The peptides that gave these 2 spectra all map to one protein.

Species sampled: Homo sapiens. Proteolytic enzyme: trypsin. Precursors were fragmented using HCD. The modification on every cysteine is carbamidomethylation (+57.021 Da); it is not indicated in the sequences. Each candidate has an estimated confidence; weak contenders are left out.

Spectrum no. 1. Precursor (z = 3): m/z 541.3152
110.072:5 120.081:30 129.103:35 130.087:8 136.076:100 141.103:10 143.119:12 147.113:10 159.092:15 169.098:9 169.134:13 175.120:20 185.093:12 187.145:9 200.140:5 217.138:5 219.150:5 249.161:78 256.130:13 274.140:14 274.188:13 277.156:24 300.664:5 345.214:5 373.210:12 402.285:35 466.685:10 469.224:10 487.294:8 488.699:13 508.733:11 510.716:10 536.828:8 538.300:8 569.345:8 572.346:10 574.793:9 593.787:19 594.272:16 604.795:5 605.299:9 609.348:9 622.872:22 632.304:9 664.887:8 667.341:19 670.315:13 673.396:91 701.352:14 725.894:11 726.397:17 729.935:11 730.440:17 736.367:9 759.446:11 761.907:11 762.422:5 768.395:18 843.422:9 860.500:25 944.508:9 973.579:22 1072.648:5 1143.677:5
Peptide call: YLTTAVITNKDVRK - confident, 99%
Ion assignments: 129.103: y1-H2O | 130.087: y1-NH3 | 136.076: Y immonium | 147.113: y1 | 249.161: a2 | 256.130: internal TTA-H2O | 274.140: internal TTA | 277.156: b2 | 373.210: internal TTAV | 402.285: y3 | 487.294: y8++ | 536.828: y9++ | 572.346: y10++ | 622.872: y11++ | 664.887: y12-NH3++ | 673.396: y12++ | 729.935: y13++ | 730.440: y13++ 13C | 759.446: y6 | 860.500: y7 | 973.579: y8 | 1072.648: y9 | 1143.677: y10

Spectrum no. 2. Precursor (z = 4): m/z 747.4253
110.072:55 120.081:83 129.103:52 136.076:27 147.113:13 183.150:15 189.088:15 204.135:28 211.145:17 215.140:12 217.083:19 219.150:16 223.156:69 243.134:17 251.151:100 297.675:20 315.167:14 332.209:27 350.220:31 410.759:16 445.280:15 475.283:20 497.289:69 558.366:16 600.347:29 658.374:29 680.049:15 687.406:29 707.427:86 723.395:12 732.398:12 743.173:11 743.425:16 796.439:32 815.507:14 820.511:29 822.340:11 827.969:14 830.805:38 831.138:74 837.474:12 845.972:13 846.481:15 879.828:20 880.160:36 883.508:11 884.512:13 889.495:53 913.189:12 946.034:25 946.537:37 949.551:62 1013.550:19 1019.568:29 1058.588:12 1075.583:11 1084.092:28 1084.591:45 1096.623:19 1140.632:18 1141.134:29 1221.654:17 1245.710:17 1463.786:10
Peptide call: HLVFPLLEFLSVKEIYNEKELLQGK - confident, 99%
Ion assignments: 110.072: H immonium | 120.081: F immonium | 129.103: y1-H2O | 136.076: Y immonium | 147.113: y1 | 183.150: internal PL-CO | 204.135: y2 | 211.145: internal PL | 215.140: internal LE-CO | 223.156: a2 | 243.134: internal LE | 251.151: b2 | 297.675: b5++ | 315.167: y3-NH3 | 332.209: b3-H2O | 350.220: b3 | 410.759: b7++ | 445.280: y4 | 475.283: b8++ | 497.289: b4 | 558.366: y5 | 680.049: y17+++ | 687.406: y6 | 707.427: b6 | 723.395: y12-H2O++ | 732.398: y12++ | 743.173: precursor-NH3++++ | 743.425: precursor-NH3++++ 13C | 796.439: y13++ | 815.507: y7 | 820.511: b7 | 830.805: y21+++ | 831.138: y21+++ 13C | 845.972: y14++ | 846.481: y14++ 13C | 879.828: y22+++ | 880.160: y22+++ 13C | 889.495: y15++ | 946.034: y16++ | 946.537: y16++ 13C | 949.551: b8 | 1019.568: y17++ | 1058.588: y9 | 1075.583: y18-NH3++ | 1084.092: y18++ | 1084.591: y18++ 13C | 1096.623: b9 | 1140.632: y19++ | 1141.134: y19++ 13C | 1221.654: y10 | 1245.710: y21++ | 1463.786: y12

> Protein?
Eukaryotic translation initiation factor 3 subunit E (EIF3E, P60228).

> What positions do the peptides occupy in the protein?
HLVFPLLEFLSVKEIYNEKELLQGK (17-41), YLTTAVITNKDVRK (256-269).

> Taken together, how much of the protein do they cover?
Coverage = 39/445 residues = 9%.